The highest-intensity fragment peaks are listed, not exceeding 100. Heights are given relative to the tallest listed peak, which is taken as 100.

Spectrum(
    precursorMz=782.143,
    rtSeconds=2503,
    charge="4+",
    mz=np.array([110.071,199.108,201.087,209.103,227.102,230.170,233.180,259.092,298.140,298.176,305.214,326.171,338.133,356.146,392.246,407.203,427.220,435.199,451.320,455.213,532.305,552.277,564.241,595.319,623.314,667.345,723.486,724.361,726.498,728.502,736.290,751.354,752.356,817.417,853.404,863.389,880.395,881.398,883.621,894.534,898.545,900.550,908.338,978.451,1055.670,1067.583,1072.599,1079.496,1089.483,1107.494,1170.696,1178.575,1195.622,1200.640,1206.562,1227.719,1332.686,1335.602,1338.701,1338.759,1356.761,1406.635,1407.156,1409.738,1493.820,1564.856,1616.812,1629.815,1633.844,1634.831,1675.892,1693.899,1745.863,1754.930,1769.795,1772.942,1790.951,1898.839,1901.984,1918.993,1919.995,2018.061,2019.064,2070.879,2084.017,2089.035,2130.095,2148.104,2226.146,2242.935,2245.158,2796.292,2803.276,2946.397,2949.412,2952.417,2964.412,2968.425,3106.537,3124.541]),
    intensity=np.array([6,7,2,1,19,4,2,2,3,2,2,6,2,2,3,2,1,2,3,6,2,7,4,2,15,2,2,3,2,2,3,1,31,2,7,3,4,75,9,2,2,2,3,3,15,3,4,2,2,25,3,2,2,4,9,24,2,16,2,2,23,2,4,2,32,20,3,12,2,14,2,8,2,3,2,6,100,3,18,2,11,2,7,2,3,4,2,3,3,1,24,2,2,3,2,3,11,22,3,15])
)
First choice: [TMTpro]-SC[Carbamidomethyl]AEEPEVEPEAHEGDGDK[TMTpro]K[TMTpro], probability 99%
Modifications: a TMTpro tag on the N-terminus, carbamidomethylation on C2, a TMTpro tag on K19 and a TMTpro tag on K20
Elemental formula: C113[13C]21H212N28[15N]6O48S
Share of listed intensity explained: 77%
Bonds covered: 18 of 19
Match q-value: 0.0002
Ions assigned: {"y1": 451.320, "y2": 883.621, "y4": 1055.670, "y5": 1170.696, "y6": 1227.719, "y7": 1356.761, "y8": 1493.820, "y9": 1564.856, "y10": 1693.899, "y11": 1790.951, "y12": 1919.995, "y13": 2019.064, "y14": 2148.104, "y15": 2245.158, "b1": 392.246, "b2": 552.277, "b3": 623.314, "b4": 752.356, "b5": 881.398, "b6": 978.451, "b7": 1107.494, "b8": 1206.562, "b9": 1335.602, "b13": 1769.795, "b14": 1898.839, "b16": 2070.879, "b18": 2242.935, "y7-H2O": 1338.759, "y10-H2O": 1675.892, "y11-H2O": 1772.942, "y12-H2O": 1901.984, "y14-H2O": 2130.095, "b5-H2O": 863.389, "b7-H2O": 1089.483, "a3": 595.319, "a4": 724.361, "a5": 853.404, "a7": 1079.496, "a8": 1178.575, "int EP-CO": 199.108, "int AE": 201.087, "int AH": 209.103, "int EP": 227.102, "int EE": 259.092, "int PEA": 298.140, "int PEV": 326.171, "int EEP-H2O": 338.133, "int EEP": 356.146, "int PEAH": 435.199, "int EPEV": 455.213, "int PEAHE": 564.241, "Imm-H": 110.071, "whole tag": 305.214}

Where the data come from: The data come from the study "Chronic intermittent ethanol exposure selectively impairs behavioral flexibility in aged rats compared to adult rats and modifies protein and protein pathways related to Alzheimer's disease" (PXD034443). Source organism: Rattus norvegicus. Sample conditions: material: hippocampus; time: young adult (8 weeks old at start); tmt mix: ethanol gavage and water gavage rats; fraction: 9. Digestion: trypsin. The peptides were measured on Q Exactive HF.